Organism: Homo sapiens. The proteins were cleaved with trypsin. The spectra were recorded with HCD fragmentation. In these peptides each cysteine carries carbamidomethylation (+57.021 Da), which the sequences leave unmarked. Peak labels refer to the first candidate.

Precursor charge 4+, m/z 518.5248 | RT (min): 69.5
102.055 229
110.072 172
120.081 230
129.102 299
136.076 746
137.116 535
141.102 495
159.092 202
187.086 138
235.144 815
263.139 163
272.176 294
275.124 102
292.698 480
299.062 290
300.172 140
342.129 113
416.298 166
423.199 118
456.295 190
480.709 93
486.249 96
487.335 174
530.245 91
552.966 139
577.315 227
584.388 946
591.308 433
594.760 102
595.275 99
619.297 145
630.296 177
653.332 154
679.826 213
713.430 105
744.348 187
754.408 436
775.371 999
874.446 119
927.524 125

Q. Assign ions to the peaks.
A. 416.298 [y3]; 487.335 [y4]; 584.388 [y5]; 292.698 [y5(2+)]; 713.430 [y6]; 927.524 [y8]; 577.315 [y10(2+)]; 552.966 [y14(3+)]; 591.308 [y15(3+)]; 653.332 [y16(3+)]; 300.172 [b2]; 630.296 [b10(2+)]; 679.826 [b11(2+)]; 744.348 [b12(2+)]; 129.102 [y1-H2O]; 272.176 [a2]; 342.129 [internal PED]; 102.055 [imm(E)]; 110.072 [imm(H)]; 159.092 [imm(W)]

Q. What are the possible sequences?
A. LWN[+0.9840]TKHHPEDVEPALRK
Probability correct: 99%
Other possibilities: none close

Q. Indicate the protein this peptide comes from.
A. Aldo-keto reductase family 1 member A1 (AKR1A1, P14550), residues 81 to 97.

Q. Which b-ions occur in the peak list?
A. b2, b10, b11 and b12.

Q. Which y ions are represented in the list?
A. y3, y4, y5, y6, y8, y10, y14, y15 and y16.

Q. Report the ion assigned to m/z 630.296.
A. The peak at m/z 630.296 comes from b10(2+), that is, the first 10 residues (LWNTKHHPED), charge 2+.